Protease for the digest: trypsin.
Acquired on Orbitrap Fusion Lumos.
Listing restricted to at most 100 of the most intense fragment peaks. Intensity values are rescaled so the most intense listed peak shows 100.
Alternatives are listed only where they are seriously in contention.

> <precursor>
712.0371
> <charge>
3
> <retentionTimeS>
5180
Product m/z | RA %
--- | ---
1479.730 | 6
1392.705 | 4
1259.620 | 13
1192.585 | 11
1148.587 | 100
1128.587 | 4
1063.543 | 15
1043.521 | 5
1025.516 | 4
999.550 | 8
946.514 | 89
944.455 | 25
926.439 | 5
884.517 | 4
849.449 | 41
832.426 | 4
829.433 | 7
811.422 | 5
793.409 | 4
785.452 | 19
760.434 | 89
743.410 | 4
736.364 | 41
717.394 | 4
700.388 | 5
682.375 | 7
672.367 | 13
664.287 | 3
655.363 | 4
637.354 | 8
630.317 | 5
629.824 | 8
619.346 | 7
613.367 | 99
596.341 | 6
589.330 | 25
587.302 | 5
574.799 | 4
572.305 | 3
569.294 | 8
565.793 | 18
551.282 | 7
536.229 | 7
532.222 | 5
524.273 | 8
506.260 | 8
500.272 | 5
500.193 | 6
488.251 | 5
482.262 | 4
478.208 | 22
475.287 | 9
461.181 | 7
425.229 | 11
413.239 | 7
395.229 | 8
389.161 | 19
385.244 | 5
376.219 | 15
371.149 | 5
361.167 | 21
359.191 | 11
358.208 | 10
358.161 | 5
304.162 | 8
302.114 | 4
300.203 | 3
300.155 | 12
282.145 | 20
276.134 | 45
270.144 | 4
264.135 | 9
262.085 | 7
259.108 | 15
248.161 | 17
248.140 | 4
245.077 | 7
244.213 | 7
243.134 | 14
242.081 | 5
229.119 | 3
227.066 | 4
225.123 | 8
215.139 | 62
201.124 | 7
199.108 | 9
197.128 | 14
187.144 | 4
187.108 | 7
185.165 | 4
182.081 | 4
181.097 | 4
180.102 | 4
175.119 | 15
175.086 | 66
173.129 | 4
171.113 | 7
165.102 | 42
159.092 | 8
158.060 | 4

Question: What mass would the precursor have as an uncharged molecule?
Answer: 2133.089 Da, calculated as (m/z − 1.00728) × 3.

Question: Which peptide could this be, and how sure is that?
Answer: ELPTTISSLEDVLM(+15.99)NVQTK
Est. probability: 99%

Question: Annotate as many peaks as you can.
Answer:
y2 248.161
y3 376.219
y4 475.287
y5 589.330
y6 736.364
y7 849.449
y7 2+ 425.229
y9 1063.543
y10 1192.585
y12 1392.705
y13 1479.730
b2 243.134
b6 655.363
b8 829.433
y3-H2O 358.208
y3-NH3 359.191
y3-NH3 2+ 180.102
y5-NH3 572.305
y6-CH4SO 672.367
y7-CH4SO 785.452
y7-NH3 832.426
y8-CH4SO 884.517
y9-CH4SO 999.550
y10-CH4SO 1128.587
b2-H2O 225.123
b5-H2O 524.273
b6-H2O 637.354
b8-H2O 811.422
a2 215.139
int PTT-H2O 282.145
int PTT 300.155
int LED 358.161
int LPTT 413.239
int PTTIS 500.272
int PTTISS 587.302

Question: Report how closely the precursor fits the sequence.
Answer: The computed m/z is 712.0364; the error is therefore +0.9 ppm.

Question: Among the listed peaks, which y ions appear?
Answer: y2, y3, y4, y5, y6, y7, y9, y10, y12 and y13.

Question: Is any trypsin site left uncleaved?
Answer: No.

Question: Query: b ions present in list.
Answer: b2, b6 and b8.